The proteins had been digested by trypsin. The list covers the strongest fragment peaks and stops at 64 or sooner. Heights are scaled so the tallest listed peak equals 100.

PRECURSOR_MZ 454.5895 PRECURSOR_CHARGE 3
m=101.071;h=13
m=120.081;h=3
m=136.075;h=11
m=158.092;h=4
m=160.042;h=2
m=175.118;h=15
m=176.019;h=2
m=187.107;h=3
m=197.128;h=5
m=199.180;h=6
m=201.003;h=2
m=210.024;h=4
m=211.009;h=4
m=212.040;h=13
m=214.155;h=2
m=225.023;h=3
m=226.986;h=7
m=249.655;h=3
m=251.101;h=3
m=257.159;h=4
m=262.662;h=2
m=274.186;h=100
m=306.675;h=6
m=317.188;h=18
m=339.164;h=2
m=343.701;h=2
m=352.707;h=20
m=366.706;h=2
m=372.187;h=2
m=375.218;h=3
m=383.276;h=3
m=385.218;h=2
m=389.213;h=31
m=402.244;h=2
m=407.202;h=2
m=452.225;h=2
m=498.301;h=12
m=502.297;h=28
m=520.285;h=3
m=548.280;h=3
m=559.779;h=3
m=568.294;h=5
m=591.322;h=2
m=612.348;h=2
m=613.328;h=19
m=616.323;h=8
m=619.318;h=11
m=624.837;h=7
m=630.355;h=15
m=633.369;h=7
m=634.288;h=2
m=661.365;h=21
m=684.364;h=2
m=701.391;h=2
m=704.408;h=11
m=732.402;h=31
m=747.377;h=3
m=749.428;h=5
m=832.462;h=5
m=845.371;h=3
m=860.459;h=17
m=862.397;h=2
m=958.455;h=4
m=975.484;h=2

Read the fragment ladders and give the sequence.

Precursor (3+) at m/z 454.5895: neutral mass 1360.747 Da.

y ladder as read from the C-terminus, with water plus a proton (19.018) as the base:
y1 175.118: +156.100 = R
y2 274.186: +99.068 = V
y3 389.213: +115.027 = D
y4 502.297: +113.084 = L/I
y5 630.355: +128.058 = Q
y6 701.391: +71.036 = A
From the final y ion to the whole peptide (MH+): 660.36 = a gap that this step does not resolve

b ions: N-terminus first, starting mass one proton (1.007):
b 383.276: +382.269 = a gap that this step does not resolve
b 498.301: +115.025 = D
b 661.365: +163.064 = Y
b 732.402: +71.037 = A
b 860.459: +128.057 = Q

Partial sequence: <gap 382.269>DYAQLDVR. Any L could be I.

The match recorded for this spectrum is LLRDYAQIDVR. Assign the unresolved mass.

The gap of 382.269 is LLR, calculated 382.269.
Calculated mass 1360.746 Da; observed 1360.747 Da.

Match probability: 99%
Annotated peaks:
175.118,y1 +R
274.186,y2 +V
389.213,y3 +D
502.297,y4 +I
630.355,y5 +Q
701.391,y6 +A
568.294,y9^2 +RDY
624.837,y10^2 +L
383.276,b3 +LLR
498.301,b4 +D
249.655,b4^2
661.365,b5 +Y
732.402,b6 +A
366.706,b6^2
860.459,b7 +Q
158.092,y1-NH3
257.159,y2-NH3
372.187,y3-NH3
612.348,y5-H2O
613.328,y5-NH3
306.675,y5-H2O^2
684.364,y6-NH3
559.779,y9-NH3^2
616.323,y10-NH3^2
199.180,a2
633.369,a5
704.408,a6
832.462,a7
385.218,internal LRD
548.280,internal LRDY
101.071,immonium Q
136.075,immonium Y